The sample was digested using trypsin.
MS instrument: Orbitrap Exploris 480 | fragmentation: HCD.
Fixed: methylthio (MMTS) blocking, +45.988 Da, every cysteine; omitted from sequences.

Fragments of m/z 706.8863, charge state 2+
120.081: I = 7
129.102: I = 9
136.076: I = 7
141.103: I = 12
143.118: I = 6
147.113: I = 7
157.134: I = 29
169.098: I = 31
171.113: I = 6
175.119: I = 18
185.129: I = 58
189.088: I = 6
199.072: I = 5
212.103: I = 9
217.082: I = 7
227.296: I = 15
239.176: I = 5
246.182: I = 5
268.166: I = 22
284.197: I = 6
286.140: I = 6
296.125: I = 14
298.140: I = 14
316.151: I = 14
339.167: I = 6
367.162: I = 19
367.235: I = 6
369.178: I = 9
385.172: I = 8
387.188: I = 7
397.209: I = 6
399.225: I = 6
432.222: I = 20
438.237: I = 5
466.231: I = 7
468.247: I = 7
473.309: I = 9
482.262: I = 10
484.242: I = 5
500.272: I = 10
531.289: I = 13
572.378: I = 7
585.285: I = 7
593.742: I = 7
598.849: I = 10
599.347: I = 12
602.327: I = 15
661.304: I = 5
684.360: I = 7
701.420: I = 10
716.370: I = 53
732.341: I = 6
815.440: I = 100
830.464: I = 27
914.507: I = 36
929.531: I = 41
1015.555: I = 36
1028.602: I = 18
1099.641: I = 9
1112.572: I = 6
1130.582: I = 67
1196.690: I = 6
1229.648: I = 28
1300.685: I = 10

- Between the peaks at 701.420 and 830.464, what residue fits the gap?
  They sit 129.044 apart, and that matches glutamate (E) (residue mass 129.043).

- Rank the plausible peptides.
  ESPAVVEEVGAVVK (prob. 99%)

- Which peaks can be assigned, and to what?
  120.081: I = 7 n/a
129.102: I = 9 y1-H2O
136.076: I = 7 n/a
141.103: I = 12 n/a
143.118: I = 6 n/a
147.113: I = 7 y1
157.134: I = 29 n/a
169.098: I = 31 n/a
171.113: I = 6 n/a
175.119: I = 18 n/a
185.129: I = 58 n/a
189.088: I = 6 a2
199.072: I = 5 b2-H2O
212.103: I = 9 n/a
217.082: I = 7 b2
227.296: I = 15 n/a
239.176: I = 5 n/a
246.182: I = 5 y2
268.166: I = 22 internal PAV
284.197: I = 6 n/a
286.140: I = 6 a3
296.125: I = 14 b3-H2O
298.140: I = 14 n/a
316.151: I = 14 n/a
339.167: I = 6 n/a
367.162: I = 19 b4-H2O
367.235: I = 6 internal PAVV
369.178: I = 9 n/a
385.172: I = 8 b4
387.188: I = 7 n/a
397.209: I = 6 n/a
399.225: I = 6 internal AVVE
432.222: I = 20 n/a
438.237: I = 5 n/a
466.231: I = 7 b5-H2O
468.247: I = 7 n/a
473.309: I = 9 y5
482.262: I = 10 n/a
484.242: I = 5 b5
500.272: I = 10 n/a
531.289: I = 13 n/a
572.378: I = 7 y6
585.285: I = 7 n/a
593.742: I = 7 n/a
598.849: I = 10 y12^2
599.347: I = 12 y12^2 isotope
602.327: I = 15 n/a
661.304: I = 5 n/a
684.360: I = 7 n/a
701.420: I = 10 y7
716.370: I = 53 n/a
732.341: I = 6 n/a
815.440: I = 100 n/a
830.464: I = 27 y8
914.507: I = 36 n/a
929.531: I = 41 y9
1015.555: I = 36 n/a
1028.602: I = 18 y10
1099.641: I = 9 y11
1112.572: I = 6 n/a
1130.582: I = 67 n/a
1196.690: I = 6 y12
1229.648: I = 28 n/a
1300.685: I = 10 n/a

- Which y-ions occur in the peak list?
  y1, y2, y5, y6, y7, y8, y9, y10, y11 and y12.

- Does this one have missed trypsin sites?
  Missed sites: 0.

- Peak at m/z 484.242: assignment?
  The identity of the m/z 484.242 peak is b5: the first 5 residues (ESPAV), charge 1+.